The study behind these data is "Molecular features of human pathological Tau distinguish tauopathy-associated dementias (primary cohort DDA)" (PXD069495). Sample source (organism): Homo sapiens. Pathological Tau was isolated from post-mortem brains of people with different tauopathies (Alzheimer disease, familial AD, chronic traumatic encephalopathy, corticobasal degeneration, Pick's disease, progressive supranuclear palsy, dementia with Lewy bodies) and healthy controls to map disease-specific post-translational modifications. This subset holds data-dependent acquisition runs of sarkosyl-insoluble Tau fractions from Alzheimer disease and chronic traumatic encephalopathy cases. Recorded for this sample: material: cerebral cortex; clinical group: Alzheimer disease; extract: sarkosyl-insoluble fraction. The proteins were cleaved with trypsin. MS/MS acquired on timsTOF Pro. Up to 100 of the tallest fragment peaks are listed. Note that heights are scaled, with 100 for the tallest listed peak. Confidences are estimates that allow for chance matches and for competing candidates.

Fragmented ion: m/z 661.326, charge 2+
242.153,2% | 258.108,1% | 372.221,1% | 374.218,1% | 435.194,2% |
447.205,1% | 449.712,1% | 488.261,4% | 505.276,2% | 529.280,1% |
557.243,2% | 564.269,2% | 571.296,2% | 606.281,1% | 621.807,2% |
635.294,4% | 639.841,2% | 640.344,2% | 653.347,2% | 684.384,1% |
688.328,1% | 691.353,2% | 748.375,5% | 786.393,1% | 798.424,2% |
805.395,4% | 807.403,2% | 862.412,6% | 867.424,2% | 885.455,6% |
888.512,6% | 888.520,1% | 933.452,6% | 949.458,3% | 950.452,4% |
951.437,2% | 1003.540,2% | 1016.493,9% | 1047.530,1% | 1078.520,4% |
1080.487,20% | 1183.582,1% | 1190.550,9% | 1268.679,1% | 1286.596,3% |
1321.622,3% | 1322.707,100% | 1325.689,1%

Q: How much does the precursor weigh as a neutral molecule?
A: By the relation M = (m/z − 1.00728) × 2, M is 1320.637 Da.

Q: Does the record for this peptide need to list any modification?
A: Yes; oxidation on M7.

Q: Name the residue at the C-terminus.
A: Arginine, written R.

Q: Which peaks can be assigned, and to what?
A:
* 242.153 = b2
* 374.218 = y3
* 488.261 = y4
* 557.243 = b5-NH3
* 571.296 = y5-CH4SO
* 635.294 = y5
* 684.384 = y6-CH4SO
* 748.375 = y6
* 798.424 = y7-CH4SO
* 862.412 = y7
* 885.455 = y8-CH4SO
* 949.458 = y8
* 1016.493 = y9-CH4SO
* 1080.487 = y9
* 1190.550 = y10-H2O

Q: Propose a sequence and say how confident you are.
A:
1. IQMSNLM[Oxidation]NQAR, 0.99